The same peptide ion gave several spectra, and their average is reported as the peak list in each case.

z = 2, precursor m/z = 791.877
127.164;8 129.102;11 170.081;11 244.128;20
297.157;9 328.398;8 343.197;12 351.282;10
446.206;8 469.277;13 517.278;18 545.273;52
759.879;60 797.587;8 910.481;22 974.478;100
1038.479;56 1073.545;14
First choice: KDAMVPM(ox)GGLLC(cam)M(ox)K
Est. probability: 60%
Other possibilities: none found
Assignments: 974.478 = y9-CH4SO+, 759.879 = precursor-CH4SO++, 1038.479 = y9+, 545.273 = b5+, 244.128 = b2+, 517.278 = a5+, 1073.545 = y10-CH4SO+, 129.102 = y1-H2O+, 297.157 = b3-H2O+, 446.206 = b4+

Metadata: This one is from Escherichia coli. The data were collected using HCD fragmentation.